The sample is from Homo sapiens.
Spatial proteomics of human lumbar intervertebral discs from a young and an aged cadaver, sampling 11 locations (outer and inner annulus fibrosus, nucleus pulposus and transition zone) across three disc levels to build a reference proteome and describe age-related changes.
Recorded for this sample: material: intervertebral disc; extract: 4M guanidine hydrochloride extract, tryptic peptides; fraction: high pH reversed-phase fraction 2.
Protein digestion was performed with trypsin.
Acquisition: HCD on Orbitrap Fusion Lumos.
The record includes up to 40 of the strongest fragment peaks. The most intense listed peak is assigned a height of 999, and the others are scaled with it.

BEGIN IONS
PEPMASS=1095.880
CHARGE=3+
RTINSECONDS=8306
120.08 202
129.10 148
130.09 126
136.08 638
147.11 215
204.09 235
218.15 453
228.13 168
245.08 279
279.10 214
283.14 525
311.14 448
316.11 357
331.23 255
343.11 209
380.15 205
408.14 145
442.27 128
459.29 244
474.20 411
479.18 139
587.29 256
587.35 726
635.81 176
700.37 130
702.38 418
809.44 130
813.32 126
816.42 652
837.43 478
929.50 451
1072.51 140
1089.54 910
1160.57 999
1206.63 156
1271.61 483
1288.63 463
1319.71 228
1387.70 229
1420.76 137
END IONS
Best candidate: FYYLIHPTK[Carbamyl]LTYDEAVQAC[Carbamidomethyl]LNDGAQIAK - fairly confident
Share of listed intensity explained: 96%
Bond coverage: 20 of 27
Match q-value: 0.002
Organism: Homo sapiens
Precursor neutral mass: 3284.618 Da
Residues whose order the peaks leave open: F1-Y2, P7-K9, Y12-A15, G23-A24
Ions assigned: 147.11: y1+, 218.15: y2+, 331.23: y3+, 459.29: y4+, 587.35: y6+, 702.38: y7+, 816.42: y8+, 929.50: y9+, 1089.54: y10+, 1160.57: y11+, 1288.63: y12+, 1387.70: y13+, 311.14: b2+, 474.20: b3+, 587.29: b4+, 700.37: b5+, 837.43: b6+, 1206.63: b9+, 1319.71: b10+, 1420.76: b11+, 129.10: y1-H2O+, 130.09: y1-NH3+, 442.27: y4-NH3+, 1072.51: y10-NH3+, 1271.61: y12-NH3+, 635.81: y12-H2O++, 283.14: a2+, 809.44: a6+, 228.13: internal VQ, 245.08: internal DE, 279.10: internal YD, 316.11: internal DEA, 380.15: internal TYD, 408.14: internal YDE, 479.18: internal YDEA, 120.08: imm. F, 136.08: imm. Y